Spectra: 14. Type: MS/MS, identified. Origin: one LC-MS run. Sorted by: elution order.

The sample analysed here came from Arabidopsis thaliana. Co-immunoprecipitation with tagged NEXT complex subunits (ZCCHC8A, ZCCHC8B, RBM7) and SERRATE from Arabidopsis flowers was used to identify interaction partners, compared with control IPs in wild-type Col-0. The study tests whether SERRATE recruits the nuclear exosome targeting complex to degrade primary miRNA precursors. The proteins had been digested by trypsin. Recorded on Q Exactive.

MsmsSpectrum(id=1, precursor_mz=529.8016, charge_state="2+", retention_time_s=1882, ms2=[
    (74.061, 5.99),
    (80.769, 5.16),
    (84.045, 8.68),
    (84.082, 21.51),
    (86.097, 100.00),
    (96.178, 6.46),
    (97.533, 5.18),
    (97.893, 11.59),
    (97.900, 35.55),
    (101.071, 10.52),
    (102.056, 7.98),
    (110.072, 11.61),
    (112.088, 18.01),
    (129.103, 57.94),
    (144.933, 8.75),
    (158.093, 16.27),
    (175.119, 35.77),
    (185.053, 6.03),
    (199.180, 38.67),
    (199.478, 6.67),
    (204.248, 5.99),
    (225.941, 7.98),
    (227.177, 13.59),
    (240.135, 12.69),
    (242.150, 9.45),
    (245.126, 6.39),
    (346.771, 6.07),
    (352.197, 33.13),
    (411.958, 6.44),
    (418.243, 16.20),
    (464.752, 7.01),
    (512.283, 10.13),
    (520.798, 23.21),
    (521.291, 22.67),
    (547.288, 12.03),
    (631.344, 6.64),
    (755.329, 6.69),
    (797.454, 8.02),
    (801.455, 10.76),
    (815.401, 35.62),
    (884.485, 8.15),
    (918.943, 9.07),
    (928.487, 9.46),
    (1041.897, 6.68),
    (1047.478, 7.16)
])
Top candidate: IIEREVGSR, 99%
Cleavages seen: 6 of 8
Precursor neutral mass: 1057.589 Da
Interpreted peaks: 86.10 is Imm-L/I, 199.18 is a(2), 175.12 is y(1), 815.40 is y(7)-17, 352.20 is y(6)^2+, 520.80 is precursor-18^2+, 521.29 is precursor-17^2+, 112.09 is Imm-R-17, 158.09 is y(1)-17, 418.24 is y(4), 227.18 is b(2), 547.29 is y(5), 928.49 is y(8)-17, 84.05 is Imm-E-18, 884.49 is b(8), 797.45 is b(7), 102.06 is Imm-E, 464.75 is y(8)-17^2+, 245.13 is y(2)-17

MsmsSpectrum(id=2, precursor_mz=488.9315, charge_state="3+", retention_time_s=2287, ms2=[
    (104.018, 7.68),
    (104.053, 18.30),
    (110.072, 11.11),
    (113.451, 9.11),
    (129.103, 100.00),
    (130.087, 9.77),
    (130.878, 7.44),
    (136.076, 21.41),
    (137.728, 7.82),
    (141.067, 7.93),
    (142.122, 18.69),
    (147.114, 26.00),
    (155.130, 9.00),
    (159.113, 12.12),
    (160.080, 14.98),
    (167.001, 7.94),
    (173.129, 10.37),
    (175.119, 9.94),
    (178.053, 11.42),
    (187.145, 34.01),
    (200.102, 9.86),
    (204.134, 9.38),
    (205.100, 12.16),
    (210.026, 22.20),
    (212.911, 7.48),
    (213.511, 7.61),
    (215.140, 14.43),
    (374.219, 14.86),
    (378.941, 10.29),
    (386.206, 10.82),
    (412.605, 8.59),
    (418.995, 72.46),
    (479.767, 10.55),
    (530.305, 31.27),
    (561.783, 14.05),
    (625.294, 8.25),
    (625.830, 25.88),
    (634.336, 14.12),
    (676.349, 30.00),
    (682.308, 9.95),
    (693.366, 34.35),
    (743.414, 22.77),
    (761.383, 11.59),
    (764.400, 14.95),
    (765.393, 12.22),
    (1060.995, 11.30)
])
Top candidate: LTKDDKAYGVAQR, 99%
Cleavages seen: 8 of 12
Precursor neutral mass: 1463.773 Da
Interpreted peaks: 693.37 is y(6), 187.15 is a(2), 530.31 is y(5), 676.35 is y(12)^2+, 625.83 is y(11)^2+, 136.08 is Imm-Y, 764.40 is y(7), 374.22 is y(3), 215.14 is b(2), 561.78 is y(10)^2+, 175.12 is y(1)

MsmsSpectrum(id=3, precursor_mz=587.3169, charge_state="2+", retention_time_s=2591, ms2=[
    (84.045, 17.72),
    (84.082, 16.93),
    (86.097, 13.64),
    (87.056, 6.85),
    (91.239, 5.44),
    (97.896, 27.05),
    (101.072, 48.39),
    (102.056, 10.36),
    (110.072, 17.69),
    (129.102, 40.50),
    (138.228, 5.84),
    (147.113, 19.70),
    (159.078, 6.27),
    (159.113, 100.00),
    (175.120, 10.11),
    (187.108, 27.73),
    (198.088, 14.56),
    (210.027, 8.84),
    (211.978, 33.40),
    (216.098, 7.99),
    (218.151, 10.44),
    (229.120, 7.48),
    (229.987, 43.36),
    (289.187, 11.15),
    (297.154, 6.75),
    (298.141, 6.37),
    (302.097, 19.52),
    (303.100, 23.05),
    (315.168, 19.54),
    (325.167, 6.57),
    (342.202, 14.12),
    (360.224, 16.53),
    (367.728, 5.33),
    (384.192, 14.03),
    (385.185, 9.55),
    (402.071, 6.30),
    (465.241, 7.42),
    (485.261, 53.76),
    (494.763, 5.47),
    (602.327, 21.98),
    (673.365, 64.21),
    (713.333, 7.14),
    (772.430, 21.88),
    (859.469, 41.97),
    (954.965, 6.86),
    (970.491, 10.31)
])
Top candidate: SVQSVANQAAAK, 99%
Cleavages seen: 9 of 11
Precursor neutral mass: 1172.619 Da
Interpreted peaks: 159.11 is a(2), 673.37 is y(7), 485.26 is y(10)-18^2+, 101.07 is Imm-Q, 859.47 is y(9), 129.10 is y(1)-18, 187.11 is b(2), 602.33 is y(6), 772.43 is y(8), 147.11 is y(1), 315.17 is b(3), 84.05 is Imm-Q-17, 84.08 is Imm-K-17, 360.22 is y(4), 198.09 is int. QS-18, 384.19 is b(4)-18, 289.19 is y(3), 218.15 is y(2), 970.49 is y(10)-17, 385.19 is int. ANQA, 216.10 is int. QS, 87.06 is Imm-N, 297.15 is b(3)-18, 298.14 is b(3)-17

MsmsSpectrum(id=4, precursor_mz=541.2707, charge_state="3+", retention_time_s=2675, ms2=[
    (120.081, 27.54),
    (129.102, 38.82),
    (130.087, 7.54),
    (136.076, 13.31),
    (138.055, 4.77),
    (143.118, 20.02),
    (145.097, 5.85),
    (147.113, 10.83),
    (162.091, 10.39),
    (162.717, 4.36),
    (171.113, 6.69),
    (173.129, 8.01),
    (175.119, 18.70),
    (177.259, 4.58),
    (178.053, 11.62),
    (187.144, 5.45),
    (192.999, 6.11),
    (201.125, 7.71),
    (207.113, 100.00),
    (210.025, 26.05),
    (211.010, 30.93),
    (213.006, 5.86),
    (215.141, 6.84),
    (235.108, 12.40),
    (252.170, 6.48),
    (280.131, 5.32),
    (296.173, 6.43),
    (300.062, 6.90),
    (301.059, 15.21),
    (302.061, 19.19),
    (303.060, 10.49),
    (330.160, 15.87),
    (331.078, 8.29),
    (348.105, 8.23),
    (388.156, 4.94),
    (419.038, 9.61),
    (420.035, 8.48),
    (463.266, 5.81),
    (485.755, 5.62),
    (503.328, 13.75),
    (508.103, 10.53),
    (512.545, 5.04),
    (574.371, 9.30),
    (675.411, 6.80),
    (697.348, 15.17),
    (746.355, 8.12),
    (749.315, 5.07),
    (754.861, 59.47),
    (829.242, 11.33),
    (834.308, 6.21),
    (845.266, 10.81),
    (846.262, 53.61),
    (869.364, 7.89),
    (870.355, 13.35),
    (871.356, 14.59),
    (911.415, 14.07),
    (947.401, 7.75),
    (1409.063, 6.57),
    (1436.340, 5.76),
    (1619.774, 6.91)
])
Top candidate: IDNSRDMDTASIKR, 90%
Cleavages seen: 6 of 13
Precursor neutral mass: 1620.790 Da
Interpreted peaks: 754.86 is y(13)^2+, 175.12 is y(1), 697.35 is y(12)^2+, 503.33 is y(4), 574.37 is y(5), 746.36 is y(13)-17^2+, 947.40 is b(8), 201.13 is a(2), 675.41 is y(6), 252.17 is y(4)^2+

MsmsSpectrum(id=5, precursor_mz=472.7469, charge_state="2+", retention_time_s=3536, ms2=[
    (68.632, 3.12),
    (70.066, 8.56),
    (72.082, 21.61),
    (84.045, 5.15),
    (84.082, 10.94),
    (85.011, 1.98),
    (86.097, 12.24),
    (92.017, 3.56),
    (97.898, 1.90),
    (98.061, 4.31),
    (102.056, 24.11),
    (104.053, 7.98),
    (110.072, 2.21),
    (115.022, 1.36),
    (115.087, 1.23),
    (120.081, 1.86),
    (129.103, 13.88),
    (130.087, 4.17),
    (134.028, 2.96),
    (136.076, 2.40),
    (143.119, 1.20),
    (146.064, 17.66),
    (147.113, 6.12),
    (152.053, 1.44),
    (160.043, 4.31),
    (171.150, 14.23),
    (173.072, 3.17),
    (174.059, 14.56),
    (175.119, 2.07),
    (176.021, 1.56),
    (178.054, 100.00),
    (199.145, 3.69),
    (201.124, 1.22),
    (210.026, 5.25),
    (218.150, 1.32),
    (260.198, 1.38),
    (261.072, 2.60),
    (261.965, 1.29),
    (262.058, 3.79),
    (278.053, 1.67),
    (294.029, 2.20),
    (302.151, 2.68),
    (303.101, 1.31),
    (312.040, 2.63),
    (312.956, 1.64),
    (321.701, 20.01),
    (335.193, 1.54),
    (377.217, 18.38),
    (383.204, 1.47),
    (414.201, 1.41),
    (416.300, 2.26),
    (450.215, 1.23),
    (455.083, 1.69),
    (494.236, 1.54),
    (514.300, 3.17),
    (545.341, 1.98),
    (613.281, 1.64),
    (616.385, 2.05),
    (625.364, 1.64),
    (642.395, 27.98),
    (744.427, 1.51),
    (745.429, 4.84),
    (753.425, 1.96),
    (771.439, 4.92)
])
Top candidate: [+42.0106]-MEPERLK, 99%
Cleavages seen: 6 of 6
Precursor neutral mass: 943.479 Da
Interpreted peaks: 642.40 is y(5), 102.06 is Imm-E, 321.70 is y(5)^2+, 377.22 is y(6)-18^2+, 146.06 is a(1), 174.06 is b(1), 129.10 is y(1)-18, 86.10 is Imm-L/I, 84.08 is Imm-K-17, 70.07 is Imm-P, 104.05 is Imm-M, 147.11 is y(1), 84.05 is Imm-E-18, 771.44 is y(6), 130.09 is y(1)-17, 416.30 is y(3), 545.34 is y(4), 753.43 is y(6)-18, 625.36 is y(5)-17, 383.20 is int. PER, 260.20 is y(2), 303.10 is b(2)

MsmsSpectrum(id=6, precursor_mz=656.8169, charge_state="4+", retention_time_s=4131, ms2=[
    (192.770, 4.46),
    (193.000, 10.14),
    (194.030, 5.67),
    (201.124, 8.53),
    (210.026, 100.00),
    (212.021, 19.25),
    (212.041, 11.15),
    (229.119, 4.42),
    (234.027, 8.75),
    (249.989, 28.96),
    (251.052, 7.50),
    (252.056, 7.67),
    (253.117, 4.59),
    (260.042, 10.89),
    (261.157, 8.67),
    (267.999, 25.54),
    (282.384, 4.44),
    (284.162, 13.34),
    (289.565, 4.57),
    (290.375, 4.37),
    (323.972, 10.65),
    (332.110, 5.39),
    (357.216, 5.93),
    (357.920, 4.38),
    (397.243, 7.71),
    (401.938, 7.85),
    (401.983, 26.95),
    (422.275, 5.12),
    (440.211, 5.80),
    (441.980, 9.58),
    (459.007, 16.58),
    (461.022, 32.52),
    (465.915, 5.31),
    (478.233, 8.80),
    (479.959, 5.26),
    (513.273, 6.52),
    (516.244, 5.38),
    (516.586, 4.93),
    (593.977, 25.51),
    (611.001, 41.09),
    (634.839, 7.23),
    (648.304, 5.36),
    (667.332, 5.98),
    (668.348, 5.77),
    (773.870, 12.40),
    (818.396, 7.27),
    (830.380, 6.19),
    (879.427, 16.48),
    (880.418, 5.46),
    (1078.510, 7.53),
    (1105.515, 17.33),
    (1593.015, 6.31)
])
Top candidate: EVKKDGEYEPSEKPEPDTDYIR, 90%
Cleavages seen: 6 of 21
Precursor neutral mass: 2623.238 Da
Interpreted peaks: 1105.52 is y(9), 879.43 is y(7), 773.87 is y(13)^2+, 201.12 is a(2), 1078.51 is b(9), 667.33 is y(5), 357.22 is b(3), 440.21 is y(7)^2+, 516.24 is y(13)^3+, 229.12 is b(2)

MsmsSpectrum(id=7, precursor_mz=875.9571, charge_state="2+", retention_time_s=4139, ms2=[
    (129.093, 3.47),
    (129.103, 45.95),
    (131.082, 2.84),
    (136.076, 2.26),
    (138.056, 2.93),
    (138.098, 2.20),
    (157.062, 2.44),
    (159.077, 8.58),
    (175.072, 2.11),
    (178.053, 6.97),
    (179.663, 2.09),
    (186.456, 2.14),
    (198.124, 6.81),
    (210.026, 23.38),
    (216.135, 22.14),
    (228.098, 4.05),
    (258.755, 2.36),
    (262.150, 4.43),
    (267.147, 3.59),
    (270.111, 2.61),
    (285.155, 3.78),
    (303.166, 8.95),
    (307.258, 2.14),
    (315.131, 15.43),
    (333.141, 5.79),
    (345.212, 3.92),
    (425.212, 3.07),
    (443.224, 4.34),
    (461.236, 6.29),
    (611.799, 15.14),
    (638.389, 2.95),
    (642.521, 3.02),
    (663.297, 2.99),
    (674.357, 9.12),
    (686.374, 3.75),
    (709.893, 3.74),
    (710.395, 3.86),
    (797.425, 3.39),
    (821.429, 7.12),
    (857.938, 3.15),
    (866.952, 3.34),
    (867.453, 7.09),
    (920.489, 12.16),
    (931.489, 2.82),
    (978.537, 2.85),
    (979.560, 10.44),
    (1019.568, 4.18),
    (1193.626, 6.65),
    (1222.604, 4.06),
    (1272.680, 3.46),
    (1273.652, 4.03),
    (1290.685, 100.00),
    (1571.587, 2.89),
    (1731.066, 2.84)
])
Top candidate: SASSKPSSVVFGNAAVSR, 99%
Cleavages seen: 9 of 17
Precursor neutral mass: 1749.900 Da
Interpreted peaks: 1290.69 is y(13), 216.14 is int. SK, 315.13 is b(4)-18, 920.49 is y(9), 674.36 is y(7), 303.17 is int. SSK, 159.08 is b(2), 821.43 is y(8), 867.45 is precursor-17^2+, 198.12 is int. SK-18, 1193.63 is y(12), 461.24 is b(5), 333.14 is b(4), 262.15 is y(2), 443.22 is b(5)-18, 1019.57 is y(10), 228.10 is b(3)-18, 1273.65 is y(13)-17, 710.40 is y(14)^2+ isotope, 285.16 is int. SSK-18, 709.89 is y(14)^2+, 1272.68 is y(13)-18, 866.95 is precursor-18^2+, 131.08 is a(2), 157.06 is int. SS-18, 175.07 is int. SS

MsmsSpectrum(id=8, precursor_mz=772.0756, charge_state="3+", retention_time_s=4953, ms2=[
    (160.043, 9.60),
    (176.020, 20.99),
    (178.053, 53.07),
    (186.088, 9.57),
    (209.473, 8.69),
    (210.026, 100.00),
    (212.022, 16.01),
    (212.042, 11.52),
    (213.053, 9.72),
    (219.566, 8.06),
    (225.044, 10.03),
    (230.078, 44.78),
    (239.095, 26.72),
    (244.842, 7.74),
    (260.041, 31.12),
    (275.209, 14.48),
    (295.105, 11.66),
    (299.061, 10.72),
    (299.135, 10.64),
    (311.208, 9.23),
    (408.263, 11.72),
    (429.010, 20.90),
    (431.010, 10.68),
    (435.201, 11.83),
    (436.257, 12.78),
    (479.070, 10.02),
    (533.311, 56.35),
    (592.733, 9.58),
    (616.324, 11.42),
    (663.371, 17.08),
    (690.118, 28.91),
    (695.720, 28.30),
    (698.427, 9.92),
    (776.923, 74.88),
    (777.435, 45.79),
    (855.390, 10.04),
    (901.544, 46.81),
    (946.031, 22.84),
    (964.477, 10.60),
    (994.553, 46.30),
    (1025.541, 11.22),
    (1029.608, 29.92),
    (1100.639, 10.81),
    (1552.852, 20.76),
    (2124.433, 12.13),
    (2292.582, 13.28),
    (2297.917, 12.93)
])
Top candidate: DNPPPAGLPPNSGAGAGGAQSLIKK, 90%
Cleavages seen: 8 of 24
Precursor neutral mass: 2313.205 Da
Interpreted peaks: 776.92 is y(17)^2+, 533.31 is int. PPPAGL, 901.54 is y(9), 994.55 is y(22)^2+, 230.08 is b(2), 1029.61 is y(11), 695.72 is y(23)^3+, 946.03 is y(21)^2+, 1552.85 is y(17), 663.37 is y(22)^3+, 275.21 is y(2), 436.26 is int. PPAGL, 1100.64 is y(12), 299.14 is a(3), 213.05 is b(2)-17, 186.09 is int. GAG

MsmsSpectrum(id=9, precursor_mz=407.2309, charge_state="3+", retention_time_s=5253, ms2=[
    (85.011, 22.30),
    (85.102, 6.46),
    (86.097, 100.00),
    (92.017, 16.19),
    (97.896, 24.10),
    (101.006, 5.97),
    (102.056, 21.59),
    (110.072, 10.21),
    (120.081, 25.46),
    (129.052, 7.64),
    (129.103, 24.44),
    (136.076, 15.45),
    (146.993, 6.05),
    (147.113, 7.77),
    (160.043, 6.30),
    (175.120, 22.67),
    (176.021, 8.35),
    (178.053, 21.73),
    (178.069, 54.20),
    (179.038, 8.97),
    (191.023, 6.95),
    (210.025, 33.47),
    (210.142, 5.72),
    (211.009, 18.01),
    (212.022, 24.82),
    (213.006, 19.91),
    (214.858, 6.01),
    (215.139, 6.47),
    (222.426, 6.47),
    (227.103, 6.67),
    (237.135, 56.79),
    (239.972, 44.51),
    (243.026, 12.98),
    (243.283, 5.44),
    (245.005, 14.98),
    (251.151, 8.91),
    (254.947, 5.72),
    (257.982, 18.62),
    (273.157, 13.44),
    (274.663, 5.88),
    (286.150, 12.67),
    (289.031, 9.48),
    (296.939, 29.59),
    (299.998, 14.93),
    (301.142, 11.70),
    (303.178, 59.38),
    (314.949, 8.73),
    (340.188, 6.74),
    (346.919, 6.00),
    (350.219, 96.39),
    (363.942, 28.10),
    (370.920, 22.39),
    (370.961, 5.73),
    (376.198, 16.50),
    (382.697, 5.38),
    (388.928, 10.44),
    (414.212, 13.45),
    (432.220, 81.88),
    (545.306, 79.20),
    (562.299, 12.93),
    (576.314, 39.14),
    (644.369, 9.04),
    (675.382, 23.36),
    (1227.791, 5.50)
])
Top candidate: VHIPEVLEQR, 99%
Cleavages seen: 7 of 9
Precursor neutral mass: 1218.671 Da
Interpreted peaks: 86.10 is Imm-L/I, 350.22 is b(3), 432.22 is y(3), 545.31 is y(4), 303.18 is y(2), 237.14 is b(2), 576.31 is b(5), 675.38 is b(6), 175.12 is y(1), 102.06 is Imm-E, 414.21 is y(3)-18, 273.16 is y(4)^2+, 286.15 is y(2)-17, 110.07 is Imm-H, 644.37 is y(5), 251.15 is int. HI, 340.19 is int. IPE, 227.10 is int. PE

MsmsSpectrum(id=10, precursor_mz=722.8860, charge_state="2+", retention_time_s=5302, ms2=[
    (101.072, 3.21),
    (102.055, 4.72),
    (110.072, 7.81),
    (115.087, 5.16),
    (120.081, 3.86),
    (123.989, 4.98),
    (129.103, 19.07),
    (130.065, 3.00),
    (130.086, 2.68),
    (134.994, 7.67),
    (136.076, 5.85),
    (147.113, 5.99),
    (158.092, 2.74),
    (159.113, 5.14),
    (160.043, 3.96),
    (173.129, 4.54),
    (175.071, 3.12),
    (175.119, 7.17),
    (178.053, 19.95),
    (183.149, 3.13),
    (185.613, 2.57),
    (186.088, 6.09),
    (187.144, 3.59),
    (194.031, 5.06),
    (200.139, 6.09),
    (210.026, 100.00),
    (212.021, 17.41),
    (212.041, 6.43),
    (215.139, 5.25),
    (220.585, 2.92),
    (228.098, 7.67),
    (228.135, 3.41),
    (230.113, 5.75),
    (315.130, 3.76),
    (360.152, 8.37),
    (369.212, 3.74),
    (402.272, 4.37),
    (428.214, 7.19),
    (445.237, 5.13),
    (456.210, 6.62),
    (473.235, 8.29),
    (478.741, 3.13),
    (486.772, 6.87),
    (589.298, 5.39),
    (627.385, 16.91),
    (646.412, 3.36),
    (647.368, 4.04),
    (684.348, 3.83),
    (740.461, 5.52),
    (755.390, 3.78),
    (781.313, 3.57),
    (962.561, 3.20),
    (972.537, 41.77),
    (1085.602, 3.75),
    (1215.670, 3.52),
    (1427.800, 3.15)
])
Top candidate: SSANLPLDSSALAAK, 90%
Cleavages seen: 6 of 14
Precursor neutral mass: 1443.757 Da
Interpreted peaks: 972.54 is y(10), 129.10 is y(1)-18, 360.15 is b(4), 473.24 is b(5), 228.10 is b(3)-18, 486.77 is y(10)^2+, 456.21 is b(5)-17, 200.14 is y(2)-18, 147.11 is y(1), 445.24 is a(5), 402.27 is y(4), 647.37 is y(7), 175.07 is b(2), 130.09 is y(1)-17

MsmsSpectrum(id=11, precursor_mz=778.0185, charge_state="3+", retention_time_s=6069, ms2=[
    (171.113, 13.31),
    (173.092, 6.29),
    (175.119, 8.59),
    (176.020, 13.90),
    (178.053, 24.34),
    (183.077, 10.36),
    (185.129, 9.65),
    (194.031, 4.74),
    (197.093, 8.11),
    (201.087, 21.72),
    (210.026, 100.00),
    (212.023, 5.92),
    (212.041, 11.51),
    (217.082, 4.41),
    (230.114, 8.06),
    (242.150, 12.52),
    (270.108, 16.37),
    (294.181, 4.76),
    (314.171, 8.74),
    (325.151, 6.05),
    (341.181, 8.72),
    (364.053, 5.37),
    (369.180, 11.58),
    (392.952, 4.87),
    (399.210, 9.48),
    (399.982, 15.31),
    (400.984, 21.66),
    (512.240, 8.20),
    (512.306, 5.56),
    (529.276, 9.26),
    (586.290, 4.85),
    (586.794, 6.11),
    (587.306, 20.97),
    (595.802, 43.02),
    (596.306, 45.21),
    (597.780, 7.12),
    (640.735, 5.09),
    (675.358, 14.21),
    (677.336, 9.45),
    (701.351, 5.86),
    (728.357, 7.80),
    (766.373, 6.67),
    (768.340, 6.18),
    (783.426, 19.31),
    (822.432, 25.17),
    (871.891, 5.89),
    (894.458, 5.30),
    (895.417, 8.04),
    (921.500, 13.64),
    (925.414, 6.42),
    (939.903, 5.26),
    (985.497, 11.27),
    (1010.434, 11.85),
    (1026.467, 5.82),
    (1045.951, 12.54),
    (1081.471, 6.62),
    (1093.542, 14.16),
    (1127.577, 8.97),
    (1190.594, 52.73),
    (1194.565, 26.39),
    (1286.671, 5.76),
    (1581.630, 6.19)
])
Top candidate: AVAADDEEMDATQYYENRLK, 90%
Cleavages seen: 3 of 19
Precursor neutral mass: 2331.034 Da
Interpreted peaks: 171.11 is b(2), 1045.95 is y(17)^2+, 242.15 is b(3), 1010.43 is y(16)^2+, 1081.47 is y(18)^2+

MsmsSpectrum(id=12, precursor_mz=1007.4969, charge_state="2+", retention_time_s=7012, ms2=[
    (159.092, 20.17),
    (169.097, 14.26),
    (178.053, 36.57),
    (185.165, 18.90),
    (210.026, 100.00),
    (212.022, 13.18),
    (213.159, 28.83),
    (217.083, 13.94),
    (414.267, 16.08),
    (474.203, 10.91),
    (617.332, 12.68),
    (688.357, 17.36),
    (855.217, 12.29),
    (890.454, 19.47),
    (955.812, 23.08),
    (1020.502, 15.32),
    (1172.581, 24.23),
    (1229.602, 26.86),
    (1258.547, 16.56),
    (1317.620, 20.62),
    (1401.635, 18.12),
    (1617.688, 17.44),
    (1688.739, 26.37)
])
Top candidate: IVIATDGDGPGQAMAEEIAR, 90%
Cleavages seen: 9 of 19
Precursor neutral mass: 2012.979 Da
Interpreted peaks: 213.16 is b(2), 1229.60 is y(12), 1688.74 is y(17), 1172.58 is y(11), 890.45 is y(8), 185.17 is a(2), 1401.64 is y(14), 1617.69 is y(16), 688.36 is y(6), 217.08 is int. TD, 617.33 is y(5)

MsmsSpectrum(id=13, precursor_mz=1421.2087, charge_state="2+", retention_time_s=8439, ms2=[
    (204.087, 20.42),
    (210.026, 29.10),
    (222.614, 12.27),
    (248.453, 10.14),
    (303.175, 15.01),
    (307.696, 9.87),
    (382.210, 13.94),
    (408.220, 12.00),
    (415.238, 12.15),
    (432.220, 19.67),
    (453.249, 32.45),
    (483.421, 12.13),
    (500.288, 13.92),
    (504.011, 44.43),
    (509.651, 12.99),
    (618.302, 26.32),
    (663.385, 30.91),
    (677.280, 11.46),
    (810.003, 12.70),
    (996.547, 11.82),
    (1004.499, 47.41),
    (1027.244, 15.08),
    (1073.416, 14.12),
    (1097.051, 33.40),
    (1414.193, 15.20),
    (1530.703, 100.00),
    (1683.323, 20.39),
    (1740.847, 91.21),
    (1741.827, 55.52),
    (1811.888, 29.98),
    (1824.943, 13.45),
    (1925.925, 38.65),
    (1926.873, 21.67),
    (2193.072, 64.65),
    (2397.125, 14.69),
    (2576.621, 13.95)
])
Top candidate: IMTVGFPGINAPIPENADSWLWEQR, 90%
Cleavages seen: 10 of 24
Precursor neutral mass: 2840.403 Da
Interpreted peaks: 1530.70 is y(12), 1740.85 is y(14), 2193.07 is y(19), 1004.50 is y(7), 1925.93 is y(16), 1097.05 is y(19)^2+, 453.25 is int. PGINA, 1811.89 is y(15), 618.30 is y(4), 432.22 is y(3), 303.18 is y(2), 2397.13 is y(21), 382.21 is int. PGIN, 415.24 is int. FPGI

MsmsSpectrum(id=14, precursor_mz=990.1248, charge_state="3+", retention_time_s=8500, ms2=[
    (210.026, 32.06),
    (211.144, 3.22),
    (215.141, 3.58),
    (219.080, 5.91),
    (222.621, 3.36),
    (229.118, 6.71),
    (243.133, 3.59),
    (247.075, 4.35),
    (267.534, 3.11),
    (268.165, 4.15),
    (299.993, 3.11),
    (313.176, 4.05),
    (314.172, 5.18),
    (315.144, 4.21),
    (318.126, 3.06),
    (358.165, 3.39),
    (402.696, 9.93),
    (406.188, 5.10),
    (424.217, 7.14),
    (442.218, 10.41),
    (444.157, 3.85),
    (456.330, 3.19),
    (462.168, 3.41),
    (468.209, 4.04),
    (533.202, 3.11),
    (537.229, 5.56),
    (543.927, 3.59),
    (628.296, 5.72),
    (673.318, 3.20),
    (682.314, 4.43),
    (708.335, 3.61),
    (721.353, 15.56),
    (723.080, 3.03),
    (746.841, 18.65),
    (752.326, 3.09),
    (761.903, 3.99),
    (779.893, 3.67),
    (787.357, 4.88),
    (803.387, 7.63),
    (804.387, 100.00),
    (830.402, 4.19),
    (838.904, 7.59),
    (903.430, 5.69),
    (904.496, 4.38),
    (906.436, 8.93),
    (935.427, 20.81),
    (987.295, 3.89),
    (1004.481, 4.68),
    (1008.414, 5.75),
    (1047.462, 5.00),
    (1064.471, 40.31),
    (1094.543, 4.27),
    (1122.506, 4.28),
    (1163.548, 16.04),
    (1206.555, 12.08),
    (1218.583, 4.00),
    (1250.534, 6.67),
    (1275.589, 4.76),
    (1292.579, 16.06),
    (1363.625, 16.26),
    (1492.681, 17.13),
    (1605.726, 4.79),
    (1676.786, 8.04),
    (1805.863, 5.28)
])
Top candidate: DMSQADFGRLELELAEVEMPGLMAC[+57.0215]R, 99%
Cleavages seen: 15 of 25
Precursor neutral mass: 2967.353 Da
Interpreted peaks: 804.39 is y(7), 1064.47 is y(9), 935.43 is y(8), 746.84 is b(13)^2+, 1492.68 is b(13), 1363.63 is b(12), 1292.58 is y(11), 1163.55 is y(10), 402.70 is y(7)^2+, 1676.79 is b(15), 803.39 is b(14)^2+, 838.90 is b(15)^2+, 229.12 is int. EV, 1250.53 is b(11), 219.08 is a(2), 1008.41 is b(9), 903.43 is b(16)^2+, 537.23 is y(4), 1805.86 is b(16), 314.17 is int. ELA, 406.19 is y(3), 1047.46 is y(9)-17, 787.36 is y(7)-17, 1605.73 is b(14), 682.31 is b(12)^2+, 247.08 is b(2), 1122.51 is b(20)-18^2+, 830.40 is b(15)-17^2+, 268.17 is int. PGL, 468.21 is y(8)^2+, 1218.58 is y(21)^2+, 444.16 is b(4)-18, 243.13 is int. LE, 215.14 is int. LE-28, 462.17 is b(4), 673.32 is b(12)-18^2+, 533.20 is b(5), 318.13 is y(2)-17